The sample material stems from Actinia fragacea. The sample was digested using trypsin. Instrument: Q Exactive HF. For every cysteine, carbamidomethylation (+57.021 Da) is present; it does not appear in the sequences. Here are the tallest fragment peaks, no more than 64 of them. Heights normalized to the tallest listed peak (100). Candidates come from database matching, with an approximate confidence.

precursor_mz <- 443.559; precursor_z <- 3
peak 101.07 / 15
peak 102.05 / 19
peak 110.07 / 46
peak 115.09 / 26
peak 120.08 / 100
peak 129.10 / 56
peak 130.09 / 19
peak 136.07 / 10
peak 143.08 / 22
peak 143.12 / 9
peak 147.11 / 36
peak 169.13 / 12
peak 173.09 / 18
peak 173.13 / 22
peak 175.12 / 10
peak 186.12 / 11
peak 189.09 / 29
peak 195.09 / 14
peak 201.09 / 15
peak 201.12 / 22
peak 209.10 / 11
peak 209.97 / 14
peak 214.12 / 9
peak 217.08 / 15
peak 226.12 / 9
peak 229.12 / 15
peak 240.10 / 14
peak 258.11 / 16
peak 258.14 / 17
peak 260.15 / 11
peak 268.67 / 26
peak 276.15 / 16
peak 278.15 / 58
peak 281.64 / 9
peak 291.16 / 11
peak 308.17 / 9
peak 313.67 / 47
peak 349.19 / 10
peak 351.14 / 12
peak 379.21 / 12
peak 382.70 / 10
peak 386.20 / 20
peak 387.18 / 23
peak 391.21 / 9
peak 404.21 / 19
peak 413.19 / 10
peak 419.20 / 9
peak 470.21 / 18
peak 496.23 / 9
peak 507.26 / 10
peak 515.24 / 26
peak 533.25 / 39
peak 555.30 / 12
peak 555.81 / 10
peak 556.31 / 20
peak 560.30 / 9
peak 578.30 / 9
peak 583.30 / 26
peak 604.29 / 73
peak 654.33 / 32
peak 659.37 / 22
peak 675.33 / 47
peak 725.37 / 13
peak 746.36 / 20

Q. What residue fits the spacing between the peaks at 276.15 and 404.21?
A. Here the gap is 128.06, a match for glutamine (Q) with its residue mass of 128.06.

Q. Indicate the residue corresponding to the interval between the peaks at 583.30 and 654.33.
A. The match is alanine (A): gap 71.03, residue mass 71.04.

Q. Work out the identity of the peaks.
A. 147.11 (y1 +K); 276.15 (y2 +E); 404.21 (y3 +Q); 533.25 (y4 +E); 604.29 (y5 +A); 675.33 (y6 +A); 746.36 (y7 +A); 413.19 (b3 +FQH); 470.21 (b4 +G); 583.30 (b5 +L); 654.33 (b6 +A); 725.37 (b7 +A); 129.10 (y1-H2O); 130.09 (y1-NH3); 258.14 (y2-H2O); 386.20 (y3-H2O); 387.18 (y3-NH3); 515.24 (y4-H2O); 555.30 (a5); 115.09 (internal AA-CO); 143.08 (internal AA); 173.09 (internal AE-CO); 195.09 (internal HG); 201.09 (internal AE); 214.12 (internal AAA); 240.10 (internal EQ-H2O); 258.11 (internal EQ); 308.17 (internal HGL); 379.21 (internal HGLA); 101.07 (immonium Q); 102.05 (immonium E); 110.07 (immonium H); 120.08 (immonium F)

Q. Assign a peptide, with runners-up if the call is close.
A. FQHGLAAAEQEK (prob. 99%)

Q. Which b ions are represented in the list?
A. b3, b4, b5, b6 and b7.

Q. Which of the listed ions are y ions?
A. y1, y2, y3, y4, y5, y6 and y7.

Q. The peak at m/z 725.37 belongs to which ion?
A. The signal at m/z 725.37 corresponds to b7, namely the first 7 residues (FQHGLAA), charge 1+.